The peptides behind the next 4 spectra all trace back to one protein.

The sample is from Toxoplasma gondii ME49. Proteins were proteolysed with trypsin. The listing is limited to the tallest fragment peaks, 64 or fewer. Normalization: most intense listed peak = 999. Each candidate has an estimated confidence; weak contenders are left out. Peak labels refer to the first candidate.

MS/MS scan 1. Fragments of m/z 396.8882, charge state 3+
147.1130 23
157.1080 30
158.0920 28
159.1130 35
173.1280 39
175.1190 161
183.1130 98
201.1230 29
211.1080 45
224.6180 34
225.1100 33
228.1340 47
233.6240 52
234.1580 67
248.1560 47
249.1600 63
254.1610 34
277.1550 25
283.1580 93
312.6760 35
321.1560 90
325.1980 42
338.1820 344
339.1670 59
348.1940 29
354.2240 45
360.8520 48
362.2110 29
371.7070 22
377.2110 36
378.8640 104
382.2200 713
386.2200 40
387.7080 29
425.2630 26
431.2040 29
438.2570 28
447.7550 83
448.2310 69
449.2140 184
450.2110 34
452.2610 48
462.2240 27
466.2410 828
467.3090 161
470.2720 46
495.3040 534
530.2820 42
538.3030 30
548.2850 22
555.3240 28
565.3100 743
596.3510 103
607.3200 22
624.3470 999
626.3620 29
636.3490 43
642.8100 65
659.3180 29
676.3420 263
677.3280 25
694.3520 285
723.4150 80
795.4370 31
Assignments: 175.1190 = y1 | 338.1820 = y2 | 466.2410 = y3 | 233.6240 = y3(2+) | 565.3100 = y4 | 283.1580 = y4(2+) | 694.3520 = y5 | 254.1610 = b2 | 325.1980 = b3 | 382.2200 = b4 | 495.3040 = b5 | 248.1560 = b5(2+) | 624.3470 = b6 | 312.6760 = b6(2+) | 723.4150 = b7 | 362.2110 = b7(2+) | 157.1080 = y1-H2O | 158.0920 = y1-NH3 | 321.1560 = y2-NH3 | 448.2310 = y3-H2O | 449.2140 = y3-NH3 | 225.1100 = y3-NH3(2+) | 548.2850 = y4-NH3 | 676.3420 = y5-H2O | 677.3280 = y5-NH3 | 339.1670 = y5-NH3(2+) | 607.3200 = b6-NH3 | 354.2240 = a4 | 467.3090 = a5 | 596.3510 = a6 | 228.1340 = int. VQ
Possible sequences:
1. RPAGLEVQYR 99%

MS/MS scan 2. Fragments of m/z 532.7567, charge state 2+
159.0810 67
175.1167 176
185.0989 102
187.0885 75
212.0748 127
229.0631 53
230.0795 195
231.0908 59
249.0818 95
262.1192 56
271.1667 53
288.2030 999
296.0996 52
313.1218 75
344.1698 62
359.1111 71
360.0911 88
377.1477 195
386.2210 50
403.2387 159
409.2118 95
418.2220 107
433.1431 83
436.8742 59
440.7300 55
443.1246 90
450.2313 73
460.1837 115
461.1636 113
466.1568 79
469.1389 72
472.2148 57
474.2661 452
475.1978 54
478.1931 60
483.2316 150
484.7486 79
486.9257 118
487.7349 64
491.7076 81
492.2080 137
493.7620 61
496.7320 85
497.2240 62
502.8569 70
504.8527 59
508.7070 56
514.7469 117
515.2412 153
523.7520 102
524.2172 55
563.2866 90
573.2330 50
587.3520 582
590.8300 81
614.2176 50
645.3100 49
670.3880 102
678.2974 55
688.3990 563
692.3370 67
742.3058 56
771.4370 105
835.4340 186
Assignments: 175.1167 = y1 | 288.2030 = y2 | 474.2661 = y4 | 587.3520 = y5 | 688.3990 = y6 | 835.4340 = y7 | 418.2220 = y7(2+) | 230.0795 = b2 | 670.3880 = y6-H2O | 771.4370 = y7-CH4SO | 386.2210 = y7-CH4SO(2+) | 409.2118 = y7-H2O(2+) | 360.0911 = b3-NH3 | 573.2330 = b5-H2O | 523.7520 = precursor-H2O(2+)
Possible sequences:
1. DNM[+15.9949]TLADIR 99%

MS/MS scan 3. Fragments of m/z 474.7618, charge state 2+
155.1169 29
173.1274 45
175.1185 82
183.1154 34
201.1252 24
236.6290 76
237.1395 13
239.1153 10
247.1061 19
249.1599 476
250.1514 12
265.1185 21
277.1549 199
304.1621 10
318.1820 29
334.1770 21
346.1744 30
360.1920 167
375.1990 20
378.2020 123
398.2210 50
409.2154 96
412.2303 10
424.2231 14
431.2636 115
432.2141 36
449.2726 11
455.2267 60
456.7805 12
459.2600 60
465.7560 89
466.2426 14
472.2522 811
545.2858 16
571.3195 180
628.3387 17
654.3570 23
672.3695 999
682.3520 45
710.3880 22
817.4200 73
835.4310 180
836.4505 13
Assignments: 175.1185 = y1 | 304.1621 = y2 | 375.1990 = y3 | 472.2522 = y4 | 236.6290 = y4(2+) | 571.3195 = y5 | 672.3695 = y6 | 835.4310 = y7 | 277.1549 = b2 | 378.2020 = b3 | 455.2267 = y4-NH3 | 654.3570 = y6-H2O | 817.4200 = y7-H2O | 409.2154 = y7-H2O(2+) | 360.1920 = b3-H2O | 459.2600 = b4-H2O | 249.1599 = a2 | 465.7560 = precursor-H2O(2+) | 173.1274 = int. TV-CO | 201.1252 = int. TV | 247.1061 = int. YT-H2O | 265.1185 = int. YT
Possible sequences:
1. LYTVPAER 99%

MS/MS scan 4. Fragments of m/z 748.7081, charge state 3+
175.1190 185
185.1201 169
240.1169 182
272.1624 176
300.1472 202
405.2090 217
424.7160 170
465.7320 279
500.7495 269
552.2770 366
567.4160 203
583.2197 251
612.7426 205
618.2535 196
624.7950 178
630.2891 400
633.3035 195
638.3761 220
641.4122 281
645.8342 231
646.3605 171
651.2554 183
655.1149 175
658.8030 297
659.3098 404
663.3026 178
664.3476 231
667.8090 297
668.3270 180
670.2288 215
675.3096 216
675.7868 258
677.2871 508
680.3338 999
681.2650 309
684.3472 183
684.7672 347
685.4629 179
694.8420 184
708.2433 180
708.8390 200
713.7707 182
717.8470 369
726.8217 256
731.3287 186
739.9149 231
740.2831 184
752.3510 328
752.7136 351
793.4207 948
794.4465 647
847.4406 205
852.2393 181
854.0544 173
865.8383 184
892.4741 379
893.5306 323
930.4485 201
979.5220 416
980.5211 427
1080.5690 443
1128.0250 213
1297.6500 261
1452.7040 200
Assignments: 175.1190 = y1 | 405.2090 = y3 | 552.2770 = y4 | 680.3338 = y5 | 793.4207 = y6 | 979.5220 = y8 | 1080.5690 = y9 | 633.3035 = b10(2+) | 465.7320 = b7-H2O(2+) | 667.8090 = b11-H2O(2+) | 980.5211 = y8 isotope
Possible sequences:
1. YRHLNYTSETSVLQFTER 99%

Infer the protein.
STEEP1 domain-containing protein (TGME49_269410, S8EY60).

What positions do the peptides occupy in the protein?
DNMTLADIR (62-70), YRHLNYTSETSVLQFTER (89-106), LYTVPAER (150-157), RPAGLEVQYR (162-171).

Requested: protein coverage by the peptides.
They cover 21% of the protein, 45 of its 217 residues.